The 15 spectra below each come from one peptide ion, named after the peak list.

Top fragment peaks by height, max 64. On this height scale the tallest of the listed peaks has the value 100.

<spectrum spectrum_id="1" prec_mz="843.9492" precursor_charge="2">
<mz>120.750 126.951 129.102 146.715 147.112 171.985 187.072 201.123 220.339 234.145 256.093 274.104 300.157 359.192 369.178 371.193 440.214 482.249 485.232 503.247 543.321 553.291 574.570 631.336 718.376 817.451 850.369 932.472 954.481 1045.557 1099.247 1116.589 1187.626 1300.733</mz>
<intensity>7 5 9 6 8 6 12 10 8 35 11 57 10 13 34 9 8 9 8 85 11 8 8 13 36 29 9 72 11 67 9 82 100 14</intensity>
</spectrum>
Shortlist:
- KELEAAEAQLEAKEK	90%
Modified residues: none | Share of listed intensity explained: 35% | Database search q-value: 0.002 | Protein's organism: Trichoplusia ni
Fragment assignments:
129.102 y1-H2O
147.112 y1
371.193 internal-QLE
553.291 b5-H2O
1045.557 y9
1116.589 y10
1187.626 y11

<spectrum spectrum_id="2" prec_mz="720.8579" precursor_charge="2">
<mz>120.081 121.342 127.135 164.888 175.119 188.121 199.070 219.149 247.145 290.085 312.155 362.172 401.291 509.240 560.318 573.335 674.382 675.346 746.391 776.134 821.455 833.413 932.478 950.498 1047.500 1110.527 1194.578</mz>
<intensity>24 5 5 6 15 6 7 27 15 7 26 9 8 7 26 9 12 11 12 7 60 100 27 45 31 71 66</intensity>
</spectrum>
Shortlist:
- VFFDVSADGSALGR	99%
Modified residues: none | Share of listed intensity explained: 58% | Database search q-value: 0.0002 | Protein's organism: Trichoplusia ni
Fragment assignments:
120.081 Imm-F
175.119 y1
219.149 a2
247.145 b2
362.172 internal-FDV
509.240 b4
560.318 y6
675.346 y7
746.391 y8
833.413 y9
932.478 y10
1047.500 y11
1194.578 y12

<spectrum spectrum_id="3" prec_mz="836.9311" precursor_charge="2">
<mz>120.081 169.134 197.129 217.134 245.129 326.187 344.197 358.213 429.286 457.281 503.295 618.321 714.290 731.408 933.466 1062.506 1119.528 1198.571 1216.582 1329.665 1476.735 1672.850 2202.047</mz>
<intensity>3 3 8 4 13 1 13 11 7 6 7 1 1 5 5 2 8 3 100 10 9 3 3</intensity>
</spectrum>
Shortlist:
- VPFLPGESDLDQLSR	99%
Modified residues: none | Share of listed intensity explained: 98% | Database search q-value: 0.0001
Fragment assignments:
120.081 Imm-F
169.134 a2
197.129 b2
217.134 internal-PF-CO
245.129 internal-PF
326.187 b3-H2O
344.197 b3
358.213 y3-NH3
429.286 a4
457.281 b4
503.295 y4
618.321 y5
731.408 y6
933.466 y8
1062.506 y9
1119.528 y10
1198.571 y11-H2O
1216.582 y11
1329.665 y12
1476.735 y13
1672.850 p

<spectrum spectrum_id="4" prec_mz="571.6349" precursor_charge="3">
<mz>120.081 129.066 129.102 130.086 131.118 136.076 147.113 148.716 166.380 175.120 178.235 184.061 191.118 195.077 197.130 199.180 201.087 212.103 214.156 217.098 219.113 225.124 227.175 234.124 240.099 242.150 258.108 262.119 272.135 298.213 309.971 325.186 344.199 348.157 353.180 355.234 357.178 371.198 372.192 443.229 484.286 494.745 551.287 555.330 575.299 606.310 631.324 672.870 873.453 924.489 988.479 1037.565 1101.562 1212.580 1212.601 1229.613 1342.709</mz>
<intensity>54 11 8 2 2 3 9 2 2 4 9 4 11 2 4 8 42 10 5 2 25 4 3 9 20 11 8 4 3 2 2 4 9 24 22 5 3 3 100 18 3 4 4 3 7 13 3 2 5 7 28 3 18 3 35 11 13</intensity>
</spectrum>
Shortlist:
- EQLIQIDELM[Oxidation]HSIK	99%
Modified residues: oxidation on M10 | Share of listed intensity explained: 35% | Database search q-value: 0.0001
Fragment assignments:
129.102 y1-H2O
130.086 y1-NH3
147.113 y1
240.099 b2-H2O
258.108 b2
353.180 b3-H2O
355.234 internal-QLI
357.178 internal-QID
371.198 b3
484.286 b4
494.745 y8++
551.287 y9++
606.310 y10-H2O++
631.324 y5
873.453 y7
988.479 y8
1037.565 y9-CH4SO
1101.562 y9
1212.580 b10-NH3
1212.601 y10-NH3
1229.613 b10
1342.709 y11

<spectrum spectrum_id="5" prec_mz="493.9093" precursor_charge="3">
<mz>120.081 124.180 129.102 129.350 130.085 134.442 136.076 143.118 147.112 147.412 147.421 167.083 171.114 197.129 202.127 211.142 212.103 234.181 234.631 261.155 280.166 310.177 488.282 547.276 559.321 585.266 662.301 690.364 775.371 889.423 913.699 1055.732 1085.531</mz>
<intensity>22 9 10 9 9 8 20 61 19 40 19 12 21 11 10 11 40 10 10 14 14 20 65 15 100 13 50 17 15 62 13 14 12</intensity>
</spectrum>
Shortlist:
- AVIDFDEMAGGLNK	90%
Modified residues: none | Share of listed intensity explained: 45% | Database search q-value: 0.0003
Fragment assignments:
120.081 Imm-F
129.102 y1-H2O
130.085 y1-NH3
143.118 a2
147.112 y1
171.114 b2
261.155 y2
280.166 y6++
488.282 y5
559.321 y6
690.364 y7

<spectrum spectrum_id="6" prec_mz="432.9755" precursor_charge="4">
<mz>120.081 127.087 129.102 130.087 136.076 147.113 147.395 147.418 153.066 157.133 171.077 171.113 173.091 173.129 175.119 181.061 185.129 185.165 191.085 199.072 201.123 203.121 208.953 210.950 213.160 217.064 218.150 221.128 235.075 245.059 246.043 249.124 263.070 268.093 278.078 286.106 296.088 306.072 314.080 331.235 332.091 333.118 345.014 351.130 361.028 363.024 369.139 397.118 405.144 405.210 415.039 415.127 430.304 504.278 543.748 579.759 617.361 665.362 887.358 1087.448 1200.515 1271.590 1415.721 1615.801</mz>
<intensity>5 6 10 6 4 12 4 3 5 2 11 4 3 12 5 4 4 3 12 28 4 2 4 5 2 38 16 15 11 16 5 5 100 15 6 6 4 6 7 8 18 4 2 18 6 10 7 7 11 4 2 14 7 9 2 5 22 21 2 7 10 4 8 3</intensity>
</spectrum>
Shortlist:
- LAEHFEKDDDVVIAK	90%
Modified residues: none | Share of listed intensity explained: 15% | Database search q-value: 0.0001 | Protein's organism: Trichoplusia ni
Fragment assignments:
120.081 Imm-F
129.102 y1-H2O
130.087 y1-NH3
147.113 y1
157.133 a2
185.129 b2
201.123 y2-NH3
218.150 y2
331.235 y3
430.304 y4
1200.515 b10
1415.721 y12
1615.801 y14

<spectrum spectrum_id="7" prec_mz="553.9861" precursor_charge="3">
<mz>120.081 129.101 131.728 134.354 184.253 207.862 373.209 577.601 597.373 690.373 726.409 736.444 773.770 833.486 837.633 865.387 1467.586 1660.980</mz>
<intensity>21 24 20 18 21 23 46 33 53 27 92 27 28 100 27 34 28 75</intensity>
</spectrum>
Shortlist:
- LREVVETPLLHPEK	90%
Modified residues: none | Share of listed intensity explained: 49% | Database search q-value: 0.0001
Fragment assignments:
129.101 y1-H2O
373.209 y3
597.373 b5
726.409 b6
736.444 y6
833.486 y7

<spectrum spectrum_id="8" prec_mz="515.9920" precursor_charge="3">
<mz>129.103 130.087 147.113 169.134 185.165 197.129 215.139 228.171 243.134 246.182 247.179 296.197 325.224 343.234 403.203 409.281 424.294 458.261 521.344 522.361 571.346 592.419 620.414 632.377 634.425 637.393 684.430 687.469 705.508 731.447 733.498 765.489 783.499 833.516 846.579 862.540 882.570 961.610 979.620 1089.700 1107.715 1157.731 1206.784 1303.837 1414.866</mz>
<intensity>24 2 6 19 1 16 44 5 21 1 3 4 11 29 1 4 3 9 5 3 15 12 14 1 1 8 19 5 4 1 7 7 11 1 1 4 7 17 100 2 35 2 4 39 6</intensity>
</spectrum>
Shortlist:
- LEPVKPVVIIDPVK	99%
Modified residues: none | Share of listed intensity explained: 92% | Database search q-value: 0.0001 | Protein's organism: Trichoplusia ni
Fragment assignments:
129.103 y1-H2O
130.087 y1-NH3
147.113 y1
169.134 internal-PV-CO
197.129 internal-PV
215.139 a2
228.171 y2-H2O
243.134 b2
246.182 y2
296.197 internal-PVV
325.224 y3-H2O
343.234 y3
409.281 internal-PVVI
424.294 internal-VKPV
458.261 y4
521.344 internal-PVKPV
571.346 y5
620.414 internal-PVKPVV
637.393 internal-PVVIID
684.430 y6
765.489 y7-H2O
783.499 y7
862.540 b8
882.570 y8
961.610 y9-H2O
979.620 y9
1089.700 y10-H2O
1107.715 y10
1206.784 y11
1303.837 y12
1414.866 y13-H2O

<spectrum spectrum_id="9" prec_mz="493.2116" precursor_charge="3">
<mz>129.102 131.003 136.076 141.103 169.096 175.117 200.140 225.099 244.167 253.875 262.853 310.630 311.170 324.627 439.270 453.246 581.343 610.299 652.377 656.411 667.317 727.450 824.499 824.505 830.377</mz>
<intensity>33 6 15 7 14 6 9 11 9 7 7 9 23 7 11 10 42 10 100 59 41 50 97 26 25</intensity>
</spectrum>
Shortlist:
- SHDGGGHYGGSYGAR	90%
Modified residues: none | Share of listed intensity explained: 18% | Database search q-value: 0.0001
Fragment assignments:
136.076 Imm-Y
175.117 y1
225.099 b2
324.627 b7++
610.299 y6
667.317 y7
830.377 y8

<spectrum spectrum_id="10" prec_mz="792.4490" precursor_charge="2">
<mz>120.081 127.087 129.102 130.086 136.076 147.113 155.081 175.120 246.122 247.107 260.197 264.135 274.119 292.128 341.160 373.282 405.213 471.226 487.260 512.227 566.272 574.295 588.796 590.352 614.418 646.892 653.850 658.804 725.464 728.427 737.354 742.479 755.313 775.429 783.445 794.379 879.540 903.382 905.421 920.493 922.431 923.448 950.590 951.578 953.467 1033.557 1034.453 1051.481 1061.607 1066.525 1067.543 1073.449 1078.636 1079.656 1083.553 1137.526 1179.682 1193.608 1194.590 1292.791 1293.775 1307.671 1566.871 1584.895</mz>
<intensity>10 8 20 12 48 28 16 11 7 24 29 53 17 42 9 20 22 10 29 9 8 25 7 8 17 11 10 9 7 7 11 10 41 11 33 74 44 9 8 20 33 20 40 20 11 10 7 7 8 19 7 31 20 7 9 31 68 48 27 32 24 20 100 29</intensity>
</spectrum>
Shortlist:
- QYLTQAHQLQLLK	99%
Modified residues: none | Share of listed intensity explained: 52% | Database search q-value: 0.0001
Fragment assignments:
129.102 y1-H2O
130.086 y1-NH3
136.076 Imm-Y
147.113 y1
260.197 y2
264.135 a2
274.119 b2-H2O
292.128 b2
373.282 y3
405.213 b3
590.352 y10++
614.418 y5
646.892 y11++
653.850 b11-H2O++
725.464 y6-NH3
728.427 y12++
742.479 y6
783.445 p-H2O++
879.540 y7
950.590 y8
953.467 b8-NH3
1061.607 y9-NH3
1066.525 b9-NH3
1078.636 y9
1083.553 b9
1179.682 y10
1193.608 b10-H2O
1194.590 b10-NH3
1292.791 y11
1307.671 b11-NH3

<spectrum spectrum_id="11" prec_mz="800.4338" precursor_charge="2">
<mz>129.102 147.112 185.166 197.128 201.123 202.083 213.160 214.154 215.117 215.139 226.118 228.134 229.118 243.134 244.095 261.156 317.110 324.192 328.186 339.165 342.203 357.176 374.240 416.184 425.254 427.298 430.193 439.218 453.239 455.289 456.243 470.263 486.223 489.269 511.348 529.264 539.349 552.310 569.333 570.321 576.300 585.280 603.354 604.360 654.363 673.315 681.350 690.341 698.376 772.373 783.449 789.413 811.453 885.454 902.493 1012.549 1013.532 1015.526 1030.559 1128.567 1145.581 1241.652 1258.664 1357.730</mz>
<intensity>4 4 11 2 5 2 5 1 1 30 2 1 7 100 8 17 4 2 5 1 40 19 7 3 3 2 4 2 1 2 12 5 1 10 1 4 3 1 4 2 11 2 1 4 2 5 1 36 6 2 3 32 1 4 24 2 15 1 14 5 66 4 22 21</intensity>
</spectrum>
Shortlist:
- IEVIDQLVNSDINK	99%
Modified residues: none | Share of listed intensity explained: 92% | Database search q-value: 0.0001
Fragment assignments:
129.102 y1-H2O
147.112 y1
185.166 internal-VI-CO
201.123 internal-EV-CO
202.083 internal-NS
213.160 internal-VI
215.139 a2
228.134 internal-IN
229.118 internal-EV
243.134 b2
244.095 internal-DQ
261.156 y2
317.110 internal-NSD
324.192 b3-H2O
328.186 internal-VID
342.203 b3
357.176 internal-IDQ
374.240 y3
430.193 internal-NSDI
455.289 b4
456.243 internal-VIDQ
470.263 internal-IDQL
489.269 y4
552.310 b5-H2O
570.321 b5
576.300 y5
673.315 y6-NH3
681.350 b6-NH3
690.341 y6
698.376 b6
772.373 y7-NH3
789.413 y7
811.453 b7
885.454 y8-NH3
902.493 y8
1012.549 y9-H2O
1013.532 y9-NH3
1030.559 y9
1128.567 y10-NH3
1145.581 y10
1241.652 y11-NH3
1258.664 y11
1357.730 y12

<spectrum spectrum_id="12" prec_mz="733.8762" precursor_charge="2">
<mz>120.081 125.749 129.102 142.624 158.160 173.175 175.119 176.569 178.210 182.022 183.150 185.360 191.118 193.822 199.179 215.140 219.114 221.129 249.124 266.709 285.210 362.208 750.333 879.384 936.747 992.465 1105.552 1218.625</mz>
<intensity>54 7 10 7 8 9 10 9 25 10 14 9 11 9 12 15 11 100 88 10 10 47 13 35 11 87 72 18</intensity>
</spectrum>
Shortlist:
- TFLLLEEDDMLK	90%
Modified residues: none | Share of listed intensity explained: 73% | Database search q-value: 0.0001 | Protein's organism: Trichoplusia ni
Fragment assignments:
120.081 Imm-F
129.102 y1-H2O
221.129 a2
249.124 b2
362.208 b3
750.333 y6
879.384 y7
992.465 y8
1105.552 y9
1218.625 y10

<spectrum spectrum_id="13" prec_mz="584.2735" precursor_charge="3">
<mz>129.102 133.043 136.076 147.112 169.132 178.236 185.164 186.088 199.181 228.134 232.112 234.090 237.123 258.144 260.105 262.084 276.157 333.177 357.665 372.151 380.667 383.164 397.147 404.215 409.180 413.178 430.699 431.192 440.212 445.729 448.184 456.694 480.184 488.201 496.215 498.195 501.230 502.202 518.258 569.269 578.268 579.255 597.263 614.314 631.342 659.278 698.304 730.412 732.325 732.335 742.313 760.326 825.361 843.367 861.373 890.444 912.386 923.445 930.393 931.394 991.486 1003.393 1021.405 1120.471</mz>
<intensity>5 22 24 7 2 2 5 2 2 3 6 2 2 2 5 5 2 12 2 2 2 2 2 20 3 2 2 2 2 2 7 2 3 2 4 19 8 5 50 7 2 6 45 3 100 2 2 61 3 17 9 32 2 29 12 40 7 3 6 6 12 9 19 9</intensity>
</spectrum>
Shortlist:
- TSGHDVYTC[Carbamidomethyl]VINAGEK	99%
Modified residues: carbamidomethylation on C9 | Share of listed intensity explained: 90% | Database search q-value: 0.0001 | Protein's organism: Trichoplusia ni
Fragment assignments:
129.102 y1-H2O
133.043 Imm-C(cam)
136.076 Imm-Y
147.112 y1
186.088 internal-NA
228.134 internal-IN
232.112 internal-C[Carbamidomethyl]V-CO
234.090 internal-TC[Carbamidomethyl]-CO
258.144 y2-H2O
260.105 internal-C[Carbamidomethyl]V
262.084 internal-TC[Carbamidomethyl]
276.157 y2
333.177 y3
372.151 internal-NAGE
380.667 b7++
383.164 b4
397.147 internal-SGHD
404.215 y4
409.180 internal-GHDV
431.192 b8++
445.729 y8++
480.184 b5-H2O
498.195 b5
501.230 y5-NH3
502.202 b9-H2O++
518.258 y5
569.269 y10-NH3++
578.268 p-H2O+++
579.255 b6-H2O
597.263 b6
614.314 y6-NH3
631.342 y6
730.412 y7
732.335 a7
742.313 b7-H2O
760.326 b7
843.367 b8-H2O
861.373 b8
890.444 y8
991.486 y9
1003.393 b9-H2O
1021.405 b9
1120.471 b10

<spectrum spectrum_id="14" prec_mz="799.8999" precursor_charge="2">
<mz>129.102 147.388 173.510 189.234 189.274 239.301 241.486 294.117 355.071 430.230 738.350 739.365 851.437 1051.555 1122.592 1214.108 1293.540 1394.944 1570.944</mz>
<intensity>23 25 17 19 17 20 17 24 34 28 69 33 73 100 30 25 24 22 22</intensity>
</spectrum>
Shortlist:
- ASGNFATVIGHNPDAK	90%
Modified residues: none | Share of listed intensity explained: 52% | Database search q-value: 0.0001 | Protein's organism: Spodoptera frugiperda
Fragment assignments:
129.102 y1-H2O
430.230 y4
738.350 y7
851.437 y8
1051.555 y10
1122.592 y11

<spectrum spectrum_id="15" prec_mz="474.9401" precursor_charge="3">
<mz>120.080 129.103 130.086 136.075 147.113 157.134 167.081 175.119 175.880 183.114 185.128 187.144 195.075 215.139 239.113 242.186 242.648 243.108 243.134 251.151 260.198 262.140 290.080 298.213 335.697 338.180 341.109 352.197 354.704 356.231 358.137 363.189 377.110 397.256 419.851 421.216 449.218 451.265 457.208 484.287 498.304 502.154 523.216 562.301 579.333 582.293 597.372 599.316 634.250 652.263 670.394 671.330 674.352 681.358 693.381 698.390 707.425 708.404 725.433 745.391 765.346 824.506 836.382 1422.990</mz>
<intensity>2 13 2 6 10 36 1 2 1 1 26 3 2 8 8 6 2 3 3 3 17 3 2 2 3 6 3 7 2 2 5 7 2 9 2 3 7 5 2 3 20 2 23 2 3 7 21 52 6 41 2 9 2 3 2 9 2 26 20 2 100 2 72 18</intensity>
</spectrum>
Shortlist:
- KINQDVQVTHLK	99%
Modified residues: none | Share of listed intensity explained: 38% | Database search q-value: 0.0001 | Protein's organism: Trichoplusia ni
Fragment assignments:
129.103 y1-H2O
130.086 y1-NH3
147.113 y1
242.186 b2
242.648 b4++
260.198 y2
338.180 internal-VTH
352.197 internal-THL
354.704 y6-NH3++
356.231 b3
358.137 internal-NQD
397.256 y3
451.265 internal-VTHL
457.208 internal-NQDV
484.287 b4
498.304 y4
582.293 b5-NH3
597.372 y5
599.316 b5
670.394 a6
681.358 b6-NH3
698.390 b6
707.425 y6-H2O
708.404 y6-NH3
725.433 y6
824.506 y7

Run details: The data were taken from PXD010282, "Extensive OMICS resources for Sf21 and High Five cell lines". The study's record names Spodoptera frugiperda and Trichoplusia ni. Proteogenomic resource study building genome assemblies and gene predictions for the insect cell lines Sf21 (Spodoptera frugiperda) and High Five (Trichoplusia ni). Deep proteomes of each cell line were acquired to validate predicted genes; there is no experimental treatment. Proteolysis: trypsin. Fragment peaks have been charge-reduced to 1+ wherever their charge could be determined.